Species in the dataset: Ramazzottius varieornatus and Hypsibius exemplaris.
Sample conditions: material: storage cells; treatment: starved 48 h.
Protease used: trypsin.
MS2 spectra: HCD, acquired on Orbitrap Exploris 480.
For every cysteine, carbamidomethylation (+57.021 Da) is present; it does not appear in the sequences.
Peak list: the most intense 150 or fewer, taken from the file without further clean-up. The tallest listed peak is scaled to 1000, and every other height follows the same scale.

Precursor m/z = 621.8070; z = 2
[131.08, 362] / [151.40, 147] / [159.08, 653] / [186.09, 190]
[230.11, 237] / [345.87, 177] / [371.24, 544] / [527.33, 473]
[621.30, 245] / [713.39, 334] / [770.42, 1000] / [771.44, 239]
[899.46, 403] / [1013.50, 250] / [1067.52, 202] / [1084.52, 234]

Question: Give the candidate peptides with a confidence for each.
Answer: SAANEGADGVPVR
Confidence: 99%

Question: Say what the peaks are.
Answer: 131.08 [a_2]; 159.08 [b_2]; 186.09 [internal AN]; 230.11 [b_3]; 371.24 [y_3]; 527.33 [y_5]; 713.39 [y_7]; 770.42 [y_8]; 899.46 [y_9]; 1013.50 [y_10]; 1067.52 [y_11-17]